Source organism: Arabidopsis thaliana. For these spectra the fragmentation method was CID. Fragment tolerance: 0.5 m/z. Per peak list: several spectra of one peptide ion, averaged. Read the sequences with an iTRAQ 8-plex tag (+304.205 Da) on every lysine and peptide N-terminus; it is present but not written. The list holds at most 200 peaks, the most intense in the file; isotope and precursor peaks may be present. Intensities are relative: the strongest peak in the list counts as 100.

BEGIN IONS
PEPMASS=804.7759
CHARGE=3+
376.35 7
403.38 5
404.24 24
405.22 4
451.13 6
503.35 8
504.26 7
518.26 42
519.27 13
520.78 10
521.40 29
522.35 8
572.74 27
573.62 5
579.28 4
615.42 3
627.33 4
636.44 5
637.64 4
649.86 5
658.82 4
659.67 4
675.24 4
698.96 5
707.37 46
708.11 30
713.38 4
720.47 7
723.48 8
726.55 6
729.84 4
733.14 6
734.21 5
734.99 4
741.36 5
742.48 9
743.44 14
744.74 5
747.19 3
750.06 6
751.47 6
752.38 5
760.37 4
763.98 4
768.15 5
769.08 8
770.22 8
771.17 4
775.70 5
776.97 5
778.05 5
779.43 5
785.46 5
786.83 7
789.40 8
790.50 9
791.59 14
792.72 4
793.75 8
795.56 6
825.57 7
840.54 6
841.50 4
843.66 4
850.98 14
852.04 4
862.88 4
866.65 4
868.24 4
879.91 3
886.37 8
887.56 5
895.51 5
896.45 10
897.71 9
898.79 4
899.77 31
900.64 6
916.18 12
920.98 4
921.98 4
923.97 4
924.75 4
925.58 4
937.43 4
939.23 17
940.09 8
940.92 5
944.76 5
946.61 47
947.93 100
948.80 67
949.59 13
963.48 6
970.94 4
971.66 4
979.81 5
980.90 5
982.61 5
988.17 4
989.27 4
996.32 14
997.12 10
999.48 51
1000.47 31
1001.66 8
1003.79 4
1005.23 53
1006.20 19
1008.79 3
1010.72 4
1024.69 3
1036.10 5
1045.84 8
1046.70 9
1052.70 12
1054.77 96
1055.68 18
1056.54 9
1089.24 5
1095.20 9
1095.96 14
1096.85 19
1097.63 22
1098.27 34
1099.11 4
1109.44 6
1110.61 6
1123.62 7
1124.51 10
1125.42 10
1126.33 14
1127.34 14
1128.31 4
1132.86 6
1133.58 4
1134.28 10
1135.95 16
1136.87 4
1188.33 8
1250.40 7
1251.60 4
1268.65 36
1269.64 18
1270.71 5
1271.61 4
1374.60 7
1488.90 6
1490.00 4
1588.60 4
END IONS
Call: VNPPKPGDISYDQFAR - 99%
Calculated mass: 2411.3059 Da | Share of listed intensity explained: 37% | Backbone bonds with an ion: 9 of 15 | From protein: Glutamate--glyoxylate aminotransferase 1 (GGAT1, Q9LR30) | Species: Arabidopsis thaliana | Order taken from the database: P6-D8, S10-Y11, Q13-R16
Matched peaks: 404.24 b1; 405.22 b1+i; 518.26 b2; 519.27 b2+i; 521.40 y4; 522.35 y4+i; 572.74 b5(2+); 615.42 b3; 636.44 y5; 707.37 b8(2+); 850.98 y12(2+); 886.37 y7; 887.56 y7+i; 899.77 y13(2+); 939.23 y14-H2O(2+); 946.61 b12(2+); 947.93 y14(2+); 999.48 y8; 1000.47 y8+i; 1005.23 y15(2+); 1268.65 y11; 1269.64 y11+i